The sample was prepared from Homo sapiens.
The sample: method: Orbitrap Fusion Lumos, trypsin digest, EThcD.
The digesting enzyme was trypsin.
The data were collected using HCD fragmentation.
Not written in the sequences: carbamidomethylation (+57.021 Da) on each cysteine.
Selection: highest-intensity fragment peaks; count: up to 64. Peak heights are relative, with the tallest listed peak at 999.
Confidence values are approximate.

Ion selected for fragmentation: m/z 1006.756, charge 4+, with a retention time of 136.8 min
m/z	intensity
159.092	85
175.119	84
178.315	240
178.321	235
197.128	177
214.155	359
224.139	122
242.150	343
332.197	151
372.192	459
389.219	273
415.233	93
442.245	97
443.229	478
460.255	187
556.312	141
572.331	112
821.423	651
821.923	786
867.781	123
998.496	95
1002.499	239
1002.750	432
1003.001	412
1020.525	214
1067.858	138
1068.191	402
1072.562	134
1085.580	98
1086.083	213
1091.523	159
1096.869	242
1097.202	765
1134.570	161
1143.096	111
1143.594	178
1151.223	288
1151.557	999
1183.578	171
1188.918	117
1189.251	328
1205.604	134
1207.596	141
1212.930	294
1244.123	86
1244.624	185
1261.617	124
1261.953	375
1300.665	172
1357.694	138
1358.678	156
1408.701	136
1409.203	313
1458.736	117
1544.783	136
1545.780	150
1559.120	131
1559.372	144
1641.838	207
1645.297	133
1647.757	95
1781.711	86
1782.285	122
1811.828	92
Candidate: QLFALYSGNDVTDISDDRFPKPPEIANGYVEHLFR
Probability: 99%
Other contenders: none found
Intensity explained: 81%; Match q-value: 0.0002; Protein: Haptoglobin-related protein (HPR, P00739); Position in protein: 16-50; Order taken from the database: Q1-L2, G8-V11, T12-D13, S15-D16, R18-K21, P23-I25, G28-E31, H32-F34
Assigned peaks:
mz,ion
1151.557,b31³⁺
821.923,y14²⁺ 13C
1097.202,y29³⁺ 13C
821.423,y14²⁺
443.229,b4-NH3
372.192,b3-NH3
1002.750,p-NH3⁴⁺ 13C
1003.001,p-NH3⁴⁺ 13C2
1068.191,y28³⁺ 13C
1261.953,y33³⁺ 13C
214.155,a2
242.150,b2
1189.251,y31³⁺ 13C
1409.203,y24²⁺ 13C
1151.223,y30³⁺
389.219,b3
1096.869,y29³⁺
1002.499,p-NH3⁴⁺
1020.525,y8
1086.083,y18²⁺ 13C
1641.838,y14
460.255,b4
1244.624,y21²⁺ 13C
1143.594,y19²⁺ 13C
1300.665,y22²⁺
1183.578,b21-NH3²⁺
1134.570,y9
1091.523,b10-H2O
332.197,LFA internal
1545.780,y13 13C
556.312,b5-NH3
1067.858,y28³⁺
1408.701,y24²⁺
1544.783,y13
1205.604,y10
1261.617,y33³⁺
224.139,b2-H2O
1188.918,y31³⁺
572.331,y4
1143.096,y19²⁺
1085.580,y18²⁺
442.245,b4-H2O
1244.123,y21²⁺
175.119,y1